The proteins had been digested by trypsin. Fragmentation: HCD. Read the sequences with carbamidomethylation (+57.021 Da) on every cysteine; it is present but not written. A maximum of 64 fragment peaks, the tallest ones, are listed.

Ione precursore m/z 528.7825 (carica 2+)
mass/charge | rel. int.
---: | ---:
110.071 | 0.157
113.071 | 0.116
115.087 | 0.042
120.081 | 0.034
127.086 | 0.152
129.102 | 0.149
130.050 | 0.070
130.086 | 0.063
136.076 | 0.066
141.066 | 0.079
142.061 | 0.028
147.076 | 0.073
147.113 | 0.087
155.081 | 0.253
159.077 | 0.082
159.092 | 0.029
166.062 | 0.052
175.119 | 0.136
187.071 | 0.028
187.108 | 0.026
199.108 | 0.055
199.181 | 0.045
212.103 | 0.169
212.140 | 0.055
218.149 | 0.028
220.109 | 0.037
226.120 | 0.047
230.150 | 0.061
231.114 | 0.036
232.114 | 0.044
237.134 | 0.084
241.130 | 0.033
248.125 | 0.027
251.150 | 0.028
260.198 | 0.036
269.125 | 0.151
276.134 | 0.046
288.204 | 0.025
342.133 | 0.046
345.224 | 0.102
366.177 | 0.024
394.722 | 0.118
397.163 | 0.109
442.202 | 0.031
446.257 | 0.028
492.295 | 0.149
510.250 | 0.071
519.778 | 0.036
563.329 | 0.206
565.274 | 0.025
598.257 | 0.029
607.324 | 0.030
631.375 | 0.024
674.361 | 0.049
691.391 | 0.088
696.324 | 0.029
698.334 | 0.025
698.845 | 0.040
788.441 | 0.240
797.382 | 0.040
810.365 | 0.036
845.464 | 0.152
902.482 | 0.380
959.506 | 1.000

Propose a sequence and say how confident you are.
PGGGPQAFGIR [secure]

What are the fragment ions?
175.119: y1
288.204: y2
345.224: y3
492.295: y4
563.329: y5
691.391: y6
788.441: y7
394.722: y7^2
845.464: y8
902.482: y9
959.506: y10
155.081: b2
212.103: b3
269.125: b4
366.177: b5
565.274: b7
674.361: y6-NH3
127.086: a2
241.130: a4
519.778: parent-H2O^2
226.120: internal PQ
276.134: internal AFG
120.081: imm F

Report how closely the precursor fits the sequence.
m/z (calc) = 528.7829; error = -0.7 ppm.

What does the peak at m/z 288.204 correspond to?
The peak at m/z 288.204 is y2: the last 2 residues (IR), charge 1+.

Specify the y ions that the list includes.
y1, y2, y3, y4, y5, y6, y7, y8, y9 and y10.